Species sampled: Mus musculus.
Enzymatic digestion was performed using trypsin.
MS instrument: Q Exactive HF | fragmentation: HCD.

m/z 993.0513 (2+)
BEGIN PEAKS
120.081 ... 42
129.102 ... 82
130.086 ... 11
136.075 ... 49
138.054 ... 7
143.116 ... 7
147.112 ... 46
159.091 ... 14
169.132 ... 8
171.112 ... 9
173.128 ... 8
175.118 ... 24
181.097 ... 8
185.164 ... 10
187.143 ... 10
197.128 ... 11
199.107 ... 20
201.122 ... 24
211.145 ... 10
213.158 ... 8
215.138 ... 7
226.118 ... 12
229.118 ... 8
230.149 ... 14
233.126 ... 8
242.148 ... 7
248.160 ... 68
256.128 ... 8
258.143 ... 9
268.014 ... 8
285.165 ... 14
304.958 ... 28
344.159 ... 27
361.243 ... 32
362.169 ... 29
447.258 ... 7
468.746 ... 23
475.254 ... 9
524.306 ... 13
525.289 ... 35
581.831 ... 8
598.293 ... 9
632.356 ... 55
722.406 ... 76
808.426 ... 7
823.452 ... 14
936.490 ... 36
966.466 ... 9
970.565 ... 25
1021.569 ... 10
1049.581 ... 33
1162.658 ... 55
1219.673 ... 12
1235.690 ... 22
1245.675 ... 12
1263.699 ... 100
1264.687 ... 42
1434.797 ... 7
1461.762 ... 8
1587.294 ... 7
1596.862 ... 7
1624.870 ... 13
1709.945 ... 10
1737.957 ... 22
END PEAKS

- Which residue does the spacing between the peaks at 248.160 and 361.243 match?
  A difference of 113.083 is observed; it matches leucine or isoleucine (L/I), residue mass 113.084.

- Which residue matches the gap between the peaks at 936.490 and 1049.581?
  It works out to 113.091, which fits leucine or isoleucine (L/I) (residue mass 113.084).

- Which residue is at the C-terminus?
  Lysine, symbol K.

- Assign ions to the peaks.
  [(147.11, "y(1) +K"), (248.16, "y(2) +T"), (361.24, "y(3) +I"), (524.31, "y(4) +Y"), (722.41, "y(6) +PT"), (823.45, "y(7) +T"), (285.17, "b(2) +RQ"), (598.29, "b(5) +PES"), (808.43, "b(7) +PL"), (936.49, "b(8) +Q"), (468.75, "b(8)^2"), (1049.58, "b(9) +L"), (525.29, "b(9)^2"), (1162.66, "b(10) +L"), (581.83, "b(10)^2"), (1263.70, "b(11) +T"), (632.36, "b(11)^2"), (1624.87, "b(14) +PTY"), (1737.96, "b(15) +I"), (129.10, "y(1)-H2O"), (130.09, "y(1)-NH3"), (230.15, "y(2)-H2O"), (1245.68, "b(11)-H2O"), (1021.57, "a(9)"), (1596.86, "a(14)"), (1709.95, "a(15)"), (171.11, "int. TP-CO"), (181.10, "int. TP-H2O"), (187.14, "int. LT-CO"), (197.13, "int. LT-H2O"), (199.11, "int. TP"), (211.15, "int. PL"), (215.14, "int. LT"), (226.12, "int. QP"), (242.15, "int. LQ"), (344.16, "int. PTY-H2O"), (362.17, "int. PTY"), (475.25, "int. PTYI"), (136.08, "Y immonium")]

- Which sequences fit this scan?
  RQPESPLQLLTPTYITK
How sure: 99%

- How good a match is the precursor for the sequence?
  The mass error is -5.7 ppm, as the calculated m/z is 993.0569.

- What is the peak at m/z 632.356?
  Identity of m/z 632.356: b(11)^2 - the first 11 residues (RQPESPLQLLT), charge 2+.

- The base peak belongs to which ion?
  The ion observed at m/z 1263.699 is b(11). It represents the first 11 residues (RQPESPLQLLT), charge 1+.